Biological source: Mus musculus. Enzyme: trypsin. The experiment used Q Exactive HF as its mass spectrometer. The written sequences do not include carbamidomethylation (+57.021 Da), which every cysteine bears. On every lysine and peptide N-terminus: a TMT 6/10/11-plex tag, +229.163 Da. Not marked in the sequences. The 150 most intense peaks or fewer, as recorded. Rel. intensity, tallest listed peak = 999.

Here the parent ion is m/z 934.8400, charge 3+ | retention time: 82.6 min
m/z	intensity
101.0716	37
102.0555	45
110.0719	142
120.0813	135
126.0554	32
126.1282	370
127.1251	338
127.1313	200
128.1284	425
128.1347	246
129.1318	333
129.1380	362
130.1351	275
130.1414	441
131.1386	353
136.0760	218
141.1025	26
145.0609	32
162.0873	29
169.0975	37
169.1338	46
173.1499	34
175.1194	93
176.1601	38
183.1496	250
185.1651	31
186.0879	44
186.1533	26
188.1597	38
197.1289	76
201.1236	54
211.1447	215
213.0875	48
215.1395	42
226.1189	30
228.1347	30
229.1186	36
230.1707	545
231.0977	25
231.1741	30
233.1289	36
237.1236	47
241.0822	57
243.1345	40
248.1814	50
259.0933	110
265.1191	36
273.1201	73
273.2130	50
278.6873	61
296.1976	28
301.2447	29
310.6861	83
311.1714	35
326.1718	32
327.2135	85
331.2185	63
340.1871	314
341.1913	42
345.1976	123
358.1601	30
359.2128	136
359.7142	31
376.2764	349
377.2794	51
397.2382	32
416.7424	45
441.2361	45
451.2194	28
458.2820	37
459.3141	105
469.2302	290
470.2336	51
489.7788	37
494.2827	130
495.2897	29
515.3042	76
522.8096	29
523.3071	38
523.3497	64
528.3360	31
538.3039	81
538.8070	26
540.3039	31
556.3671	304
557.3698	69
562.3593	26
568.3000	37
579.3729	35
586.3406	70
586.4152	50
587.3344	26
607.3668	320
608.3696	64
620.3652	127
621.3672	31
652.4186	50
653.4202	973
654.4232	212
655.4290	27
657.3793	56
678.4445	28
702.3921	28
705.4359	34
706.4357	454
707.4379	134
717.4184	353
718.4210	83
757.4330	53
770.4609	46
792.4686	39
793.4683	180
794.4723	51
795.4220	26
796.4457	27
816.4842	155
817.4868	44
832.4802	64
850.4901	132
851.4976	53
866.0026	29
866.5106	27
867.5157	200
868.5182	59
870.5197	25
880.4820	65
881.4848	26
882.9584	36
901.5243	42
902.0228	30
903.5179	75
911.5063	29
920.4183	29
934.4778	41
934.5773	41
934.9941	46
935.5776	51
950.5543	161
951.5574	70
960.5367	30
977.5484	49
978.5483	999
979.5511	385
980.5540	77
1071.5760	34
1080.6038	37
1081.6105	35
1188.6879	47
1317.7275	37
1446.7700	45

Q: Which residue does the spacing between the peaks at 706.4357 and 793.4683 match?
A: The step is 87.0326; serine (S) has residue mass 87.0320 and matches it.

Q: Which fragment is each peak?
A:
- 376.2764: y1 +K
- 523.3071: y2 +M(+15.99)
- 620.3652: y3 +P
- 310.6861: y3^2+
- 717.4184: y4 +P
- 359.2128: y4^2+
- 880.4820: y5 +Y
- 331.2185: b1 +T
- 494.2827: b2 +Y
- 607.3668: b3 +L
- 706.4357: b4 +V
- 793.4683: b5 +S
- 850.4901: b6 +G
- 978.5483: b7 +Q
- 1188.6879: b9 +PL
- 1317.7275: b10 +E
- 1446.7700: b11 +E
- 459.3141: y2-64
- 556.3671: y3-64
- 278.6873: y3-64^2+
- 653.4202: y4-64
- 327.2135: y4-64^2+
- 816.4842: y5-64
- 979.5511: y6-64
- 832.4802: b6-18
- 960.5367: b7-18
- 579.3729: a3
- 678.4445: a4
- 950.5543: a7
- 273.1201: internal-SGQ
- 340.1871: internal-PLE
- 358.1601: internal-EEV
- 469.2302: internal-PLEE
- 568.3000: internal-PLEEV
- 101.0716: immonium Q
- 102.0555: immonium E
- 136.0760: immonium Y
- 230.1707: whole tag
- 126.1282: tag reporter
- 127.1251: tag reporter
- 127.1313: tag reporter
- 128.1284: tag reporter
- 128.1347: tag reporter
- 129.1318: tag reporter
- 129.1380: tag reporter
- 130.1351: tag reporter
- 130.1414: tag reporter
- 131.1386: tag reporter
- 231.1741: whole tag M+1
- 341.1913: internal-PLE M+1
- 359.7142: y4^2+ M+1
- 377.2794: y1 M+1
- 470.2336: internal-PLEE M+1
- 495.2897: b2 M+1
- 557.3698: y3-64 M+1
- 608.3696: b3 M+1
- 621.3672: y3 M+1
- 654.4232: y4-64 M+1
- 655.4290: y4-64 M+2
- 707.4379: b4 M+1
- 718.4210: y4 M+1
- 794.4723: b5 M+1
- 817.4868: y5-64 M+1
- 851.4976: b6 M+1
- 881.4848: y5 M+1
- 951.5574: a7 M+1
- 980.5540: y6-64 M+1

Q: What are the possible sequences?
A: TYLVSGQPLEEVITYYPPM(+15.99)K
Chance of being right: 0.99
Competing matches: none

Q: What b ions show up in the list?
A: b1, b2, b3, b4, b5, b6, b7, b9, b10 and b11.

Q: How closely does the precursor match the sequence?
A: The calculated m/z equals 934.8395; accordingly, the error equals +0.5 ppm.

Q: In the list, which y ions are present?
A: y1, y2, y3, y4 and y5.